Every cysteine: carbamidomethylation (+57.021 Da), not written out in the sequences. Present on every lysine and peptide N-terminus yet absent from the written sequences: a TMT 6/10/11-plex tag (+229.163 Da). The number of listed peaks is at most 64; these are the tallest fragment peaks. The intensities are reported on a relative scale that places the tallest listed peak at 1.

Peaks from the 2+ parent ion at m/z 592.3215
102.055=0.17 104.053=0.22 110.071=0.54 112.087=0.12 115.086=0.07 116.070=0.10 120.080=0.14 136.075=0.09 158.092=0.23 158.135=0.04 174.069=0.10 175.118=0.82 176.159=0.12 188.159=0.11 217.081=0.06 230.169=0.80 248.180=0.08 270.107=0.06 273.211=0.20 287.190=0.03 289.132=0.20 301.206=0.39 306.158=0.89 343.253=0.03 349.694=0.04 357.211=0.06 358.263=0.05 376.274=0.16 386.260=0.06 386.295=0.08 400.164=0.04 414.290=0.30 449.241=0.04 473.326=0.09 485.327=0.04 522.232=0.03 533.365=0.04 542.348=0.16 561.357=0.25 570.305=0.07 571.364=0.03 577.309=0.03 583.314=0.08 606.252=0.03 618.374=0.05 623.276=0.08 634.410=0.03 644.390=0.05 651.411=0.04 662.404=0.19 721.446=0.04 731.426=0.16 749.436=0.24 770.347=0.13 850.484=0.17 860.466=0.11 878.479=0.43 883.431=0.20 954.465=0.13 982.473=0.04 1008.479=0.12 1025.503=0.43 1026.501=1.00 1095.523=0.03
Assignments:
175.12 → y1
306.16 → y2
522.23 → y4
623.28 → y5
770.35 → y6
883.43 → y7
301.21 → b1
414.29 → b2
561.36 → b3
662.40 → b4
749.44 → b5
878.48 → b6
158.09 → y1-NH3
289.13 → y2-NH3
606.25 → y5-NH3
644.39 → b4-H2O
731.43 → b5-H2O
860.47 → b6-H2O
273.21 → a1
386.30 → a2
533.37 → a3
634.41 → a4
721.45 → a5
850.48 → a6
583.31 → parent-H2O^2
217.08 → internal-SE
449.24 → internal-LFTS
102.06 → immonium E
104.05 → immonium M
112.09 → immonium R-NH3
120.08 → immonium F
230.17 → whole tag
Ranking:
* ALFTSEMR - 0.99
Elemental formula: C49[13C]4H87N12[15N]O15S; Calculated monoisotopic mass: 1182.6270 Da; Precursor mass error: +1.2 ppm; Intensity explained: 63%; Bonds covered: 7 of 7; From protein: BTB domain-containing protein (NEMVEDRAFT_v1g205849, A7S2N5); Residues: 53-60; Measured neutral mass: 1182.628 Da; Order not fixed by the main ion series: none

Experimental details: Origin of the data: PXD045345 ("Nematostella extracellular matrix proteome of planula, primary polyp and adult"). The origin of the sample is Nematostella vectensis. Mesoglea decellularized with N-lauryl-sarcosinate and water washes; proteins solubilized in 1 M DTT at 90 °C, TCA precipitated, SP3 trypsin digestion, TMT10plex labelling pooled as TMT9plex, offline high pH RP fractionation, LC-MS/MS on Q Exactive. Proteins were subjected to digestion with trypsin. Acquired on Q Exactive.